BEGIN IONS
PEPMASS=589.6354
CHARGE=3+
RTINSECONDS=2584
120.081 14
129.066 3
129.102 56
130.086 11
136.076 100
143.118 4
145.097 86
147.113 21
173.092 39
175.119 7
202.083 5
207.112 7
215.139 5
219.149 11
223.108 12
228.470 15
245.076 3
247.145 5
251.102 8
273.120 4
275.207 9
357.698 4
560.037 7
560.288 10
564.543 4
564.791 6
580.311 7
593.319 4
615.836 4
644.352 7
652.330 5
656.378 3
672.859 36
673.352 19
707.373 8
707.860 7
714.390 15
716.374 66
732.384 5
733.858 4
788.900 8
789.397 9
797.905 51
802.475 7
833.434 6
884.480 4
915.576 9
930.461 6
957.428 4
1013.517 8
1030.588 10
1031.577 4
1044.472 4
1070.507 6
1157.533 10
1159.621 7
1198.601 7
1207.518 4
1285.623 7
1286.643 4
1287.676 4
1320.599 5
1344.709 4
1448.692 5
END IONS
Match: TAYSGGAEDLERELKK, probability 99%
PTMs: none | Calculated monoisotopic mass: 1765.8846 Da | Matched intensity: 70% | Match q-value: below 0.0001 | Protein: RNA-binding motif protein, X-linked 2 (RBMX2, Q9Y388) | Protein positions: 229-244 | Organism: Homo sapiens | Residues the ladder does not order: T1-A2, D9-L10, E11-L14
Peak labels:
GA internal 129.066
y1-H2O 129.102
y1-NH3 130.086
imm. Y 136.076
a2 145.097
y1 147.113
b2 173.092
SGG internal 202.083
YS-CO internal 223.108
ED internal 245.076
YS internal 251.102
SGGA internal 273.120
y2 275.207
y10^2 615.836
y11^2 644.352
y12^2 672.859
y13-H2O^2 707.373
y13-NH3^2 707.860
y13^2 716.374
y14-H2O^2 788.900
y14-NH3^2 789.397
y14^2 797.905
y6 802.475
y8 1030.588
y9 1159.621
y11 1287.676
y12 1344.709

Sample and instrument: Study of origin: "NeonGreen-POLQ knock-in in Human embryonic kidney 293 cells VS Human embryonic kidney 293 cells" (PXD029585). This one is from Homo sapiens. Sample conditions: strain: HEK-293T; material: nuclear extract; extract: mNeonGreen-Trap immunoprecipitation. The digest was prepared with trypsin. Note that the data were acquired on Orbitrap Exploris 480 with HCD fragmentation.